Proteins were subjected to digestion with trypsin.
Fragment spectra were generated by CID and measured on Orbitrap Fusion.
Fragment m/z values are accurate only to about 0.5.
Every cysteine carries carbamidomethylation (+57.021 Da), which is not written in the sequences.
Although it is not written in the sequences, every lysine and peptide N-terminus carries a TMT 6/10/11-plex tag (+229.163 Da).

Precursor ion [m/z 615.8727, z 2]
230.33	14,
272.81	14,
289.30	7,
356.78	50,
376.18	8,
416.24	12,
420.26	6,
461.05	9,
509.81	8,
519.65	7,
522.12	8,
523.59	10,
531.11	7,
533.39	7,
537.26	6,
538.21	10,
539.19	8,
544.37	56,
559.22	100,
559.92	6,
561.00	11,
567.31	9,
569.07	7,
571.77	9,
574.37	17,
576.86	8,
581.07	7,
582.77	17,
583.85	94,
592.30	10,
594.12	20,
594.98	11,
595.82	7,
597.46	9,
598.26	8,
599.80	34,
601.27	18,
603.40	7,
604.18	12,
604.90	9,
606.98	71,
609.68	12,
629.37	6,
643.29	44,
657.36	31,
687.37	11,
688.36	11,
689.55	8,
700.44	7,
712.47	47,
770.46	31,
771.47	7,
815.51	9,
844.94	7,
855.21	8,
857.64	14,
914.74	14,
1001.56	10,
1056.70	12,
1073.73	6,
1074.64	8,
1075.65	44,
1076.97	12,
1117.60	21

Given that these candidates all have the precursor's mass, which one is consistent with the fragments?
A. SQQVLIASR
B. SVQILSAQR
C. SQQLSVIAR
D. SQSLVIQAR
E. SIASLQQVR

Final answer: B, SVQILSAQR. Counting the matched b and y ions gives 3 for A, 11 for B, 3 for C, 3 for D and 3 for E.

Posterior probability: 99%
Peak labels: a1 289.30, b2 416.24, y4 461.05, b3 544.37, y5 574.37, precursor-H2O(2+) 606.98, a4 629.37, b4 657.36, y6 687.37, b5 770.46, b5 13C 771.47, y7 815.51, b6 857.64, y8 914.74, b8 1056.70